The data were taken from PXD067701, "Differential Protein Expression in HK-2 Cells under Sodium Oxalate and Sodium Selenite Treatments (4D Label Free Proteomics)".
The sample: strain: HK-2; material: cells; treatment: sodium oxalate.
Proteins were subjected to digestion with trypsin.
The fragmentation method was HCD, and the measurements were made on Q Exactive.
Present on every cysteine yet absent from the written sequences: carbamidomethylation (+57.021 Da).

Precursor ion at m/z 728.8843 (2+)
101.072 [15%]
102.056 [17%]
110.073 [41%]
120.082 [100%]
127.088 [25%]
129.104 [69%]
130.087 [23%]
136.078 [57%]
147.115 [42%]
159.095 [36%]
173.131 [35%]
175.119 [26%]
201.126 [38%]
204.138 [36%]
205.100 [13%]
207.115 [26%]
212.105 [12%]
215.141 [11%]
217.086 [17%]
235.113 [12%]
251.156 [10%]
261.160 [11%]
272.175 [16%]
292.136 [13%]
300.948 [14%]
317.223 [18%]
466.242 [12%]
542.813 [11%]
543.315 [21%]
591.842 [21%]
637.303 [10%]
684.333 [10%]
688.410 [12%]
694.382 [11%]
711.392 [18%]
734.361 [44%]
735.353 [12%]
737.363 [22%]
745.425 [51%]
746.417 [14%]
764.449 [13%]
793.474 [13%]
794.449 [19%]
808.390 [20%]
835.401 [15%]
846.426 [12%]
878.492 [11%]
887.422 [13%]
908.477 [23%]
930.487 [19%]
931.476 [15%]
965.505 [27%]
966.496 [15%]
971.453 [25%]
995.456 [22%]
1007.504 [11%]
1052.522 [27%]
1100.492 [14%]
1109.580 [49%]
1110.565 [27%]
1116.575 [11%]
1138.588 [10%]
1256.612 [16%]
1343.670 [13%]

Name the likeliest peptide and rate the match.
ISFGSGYGGNSLLGK
Reliability: 99%

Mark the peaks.
120.08 Imm-F, 129.10 y1-H2O, 136.08 Imm-Y, 745.43 y8, 1109.58 y12, 147.12 y1, 201.13 b2, 204.14 y2, 173.13 a2, 965.51 y10, 1052.52 y11, 908.48 y9, 130.09 y1-NH3, 317.22 y3, 1256.61 y13, 1343.67 y14, 688.41 y7

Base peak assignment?
Identity of m/z 120.082: Imm-F - the immonium ion of phenylalanine.

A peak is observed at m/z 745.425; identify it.
mz=745.425; ion=y8; description=the last 8 residues (GGNSLLGK), charge 1+

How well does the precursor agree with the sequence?
A theoretical m/z of 728.8752 puts the error at +12.5 ppm.